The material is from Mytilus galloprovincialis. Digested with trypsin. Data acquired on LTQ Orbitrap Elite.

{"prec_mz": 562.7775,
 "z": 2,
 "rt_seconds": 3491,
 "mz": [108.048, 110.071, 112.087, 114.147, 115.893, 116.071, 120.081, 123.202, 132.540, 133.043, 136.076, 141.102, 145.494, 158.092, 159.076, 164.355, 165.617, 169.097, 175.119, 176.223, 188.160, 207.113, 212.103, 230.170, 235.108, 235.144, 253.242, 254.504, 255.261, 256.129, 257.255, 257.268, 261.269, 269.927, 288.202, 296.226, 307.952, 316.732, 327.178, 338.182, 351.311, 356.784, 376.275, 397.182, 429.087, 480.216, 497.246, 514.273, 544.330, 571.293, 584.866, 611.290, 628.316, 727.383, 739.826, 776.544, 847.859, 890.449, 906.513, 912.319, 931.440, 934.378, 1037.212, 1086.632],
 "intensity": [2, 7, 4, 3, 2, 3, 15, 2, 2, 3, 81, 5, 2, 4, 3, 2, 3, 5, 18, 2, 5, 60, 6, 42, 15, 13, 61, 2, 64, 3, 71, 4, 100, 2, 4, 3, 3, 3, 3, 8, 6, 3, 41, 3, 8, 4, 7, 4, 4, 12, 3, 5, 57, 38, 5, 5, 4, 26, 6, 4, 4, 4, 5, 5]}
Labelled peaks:
175.119 y(1)
514.273 y(4)
571.293 y(5)
628.316 y(6)
727.383 y(7)
890.449 y(8)
235.108 b(2)
158.092 y(1)-NH3
207.113 a(2)
212.103 int. GGP
397.182 int. GPNQ
112.087 imm(R-NH3)
120.081 imm(F)
136.076 imm(Y)
Best match: SFYVGGPNQR
Confidence: confident, 99%
Elemental formula: C50H73N15O15; Mass error: -0.5 ppm; Explained intensity: 38%; Protein match: 3-hydroxyanthranilate 3,4-dioxygenase (MGAL_10B064668, A0A8B6H4A0); Location: 49-58; Organism: Mytilus galloprovincialis; Measured neutral mass: 1123.540 Da; Residues the ladder does not order: S1-F2, P7-Q9